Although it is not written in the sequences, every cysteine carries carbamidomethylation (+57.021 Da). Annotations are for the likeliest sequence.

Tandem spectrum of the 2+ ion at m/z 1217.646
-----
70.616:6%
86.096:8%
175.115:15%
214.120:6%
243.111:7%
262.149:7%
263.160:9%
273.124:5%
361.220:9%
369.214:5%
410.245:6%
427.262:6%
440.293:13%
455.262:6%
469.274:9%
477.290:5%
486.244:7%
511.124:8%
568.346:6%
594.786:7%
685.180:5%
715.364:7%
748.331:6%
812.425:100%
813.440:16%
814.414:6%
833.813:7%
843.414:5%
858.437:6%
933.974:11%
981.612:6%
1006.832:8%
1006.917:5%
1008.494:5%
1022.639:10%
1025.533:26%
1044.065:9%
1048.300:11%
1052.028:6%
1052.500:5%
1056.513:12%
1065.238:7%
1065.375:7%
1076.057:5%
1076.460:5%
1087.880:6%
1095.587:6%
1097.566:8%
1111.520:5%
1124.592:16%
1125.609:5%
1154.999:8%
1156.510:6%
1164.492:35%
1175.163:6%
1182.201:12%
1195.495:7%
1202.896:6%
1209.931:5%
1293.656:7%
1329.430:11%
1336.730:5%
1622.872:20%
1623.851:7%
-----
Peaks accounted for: y2 at 262.149; y3 at 361.220; y6 at 715.364; y7 at 812.425; y9 at 1025.533; y10 at 1124.592; y17++ at 933.974; b2 at 214.120; b4 at 455.262; b5 at 568.346; b15 at 1622.872; y9-NH3 at 1008.494; b12-NH3 at 1293.656; internal-NQLL at 469.274; L/I immonium at 86.096
Shortlist:
1) VNQLLQGETDVIVNVPPQEVSR [0.90]
Elemental formula: C105H176N30O36
Monoisotopic mass: 2433.2864 Da
Intensity explained: 38%
Protein match: ABC-type dipeptide/oligopeptide/nickel transport system, substrate binding protein (dppA, I3R7C1)
Location: 266-287
Organism: Haloferax mediterranei
Observed mass: 2433.277 Da

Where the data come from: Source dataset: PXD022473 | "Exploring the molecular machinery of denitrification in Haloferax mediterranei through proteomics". Organism(s): Haloferax mediterranei ATCC 33500. Sample details: strain: R-4 (ATCC 33500); material: membrane fraction (detergent micelles); genotype: wild type; treatment: anaerobic with 50 mM nitrate (denitrifying); time: 6 days anaerobic incubation; medium: 20% salt water with 0.5% yeast extract; extract: Triton X-100 solubilised membrane proteins; method: reversed-phase peptide LC, positive ESI QTOF, Auto MS/MS. Cleavage enzyme: trypsin. Method used for fragmentation: CID.